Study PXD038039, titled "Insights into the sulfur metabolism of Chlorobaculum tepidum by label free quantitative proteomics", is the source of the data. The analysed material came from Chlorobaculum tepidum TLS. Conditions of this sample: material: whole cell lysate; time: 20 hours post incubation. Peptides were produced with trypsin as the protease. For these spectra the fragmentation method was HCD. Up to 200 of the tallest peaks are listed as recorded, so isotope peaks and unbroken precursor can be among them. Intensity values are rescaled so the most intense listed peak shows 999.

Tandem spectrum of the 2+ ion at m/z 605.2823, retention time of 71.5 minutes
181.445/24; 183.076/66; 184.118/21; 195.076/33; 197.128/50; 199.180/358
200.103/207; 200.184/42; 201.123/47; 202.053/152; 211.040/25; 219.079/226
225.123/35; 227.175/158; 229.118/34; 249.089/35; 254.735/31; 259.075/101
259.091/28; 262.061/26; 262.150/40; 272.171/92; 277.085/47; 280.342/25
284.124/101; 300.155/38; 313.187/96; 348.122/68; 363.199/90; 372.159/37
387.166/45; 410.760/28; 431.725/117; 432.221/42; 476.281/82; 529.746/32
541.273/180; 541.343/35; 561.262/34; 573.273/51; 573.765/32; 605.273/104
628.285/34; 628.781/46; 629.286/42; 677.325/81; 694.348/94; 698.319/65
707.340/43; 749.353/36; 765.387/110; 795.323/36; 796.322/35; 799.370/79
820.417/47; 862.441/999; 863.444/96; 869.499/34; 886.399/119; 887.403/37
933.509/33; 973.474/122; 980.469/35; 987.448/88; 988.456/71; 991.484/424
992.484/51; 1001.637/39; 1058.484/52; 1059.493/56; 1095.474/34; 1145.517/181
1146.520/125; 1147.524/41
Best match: AM[Oxidation]EPAW[Dioxidation]ITSR, probability 90%
Modified residues: oxidation on M2 and dioxidation on W6
Theoretical neutral mass: 1208.5496 Da
Precursor mass error: +0.4 ppm
Bond coverage: 7 of 9
Protein match: Large ribosomal subunit protein uL16 (rplP, Q8KAH9)
Location: 36-45
Neutral mass: 1208.550 Da
Peaks accounted for: 219.079 -> b2, 249.089 -> M[Oxidation]E-28 internal, 259.075 -> M[Oxidation]E-18 internal, 262.150 -> y2, 277.085 -> M[Oxidation]E internal, 284.124 -> b3-64, 348.122 -> b3, 363.199 -> y3, 387.166 -> PAW[Dioxidation] internal, 431.725 -> y7^2, 476.281 -> y4, 677.325 -> y5-17, 694.348 -> y5, 765.387 -> y6, 862.441 -> y7, 863.444 -> y7+i, 973.474 -> y8-18, 991.484 -> y8, 992.484 -> y8+i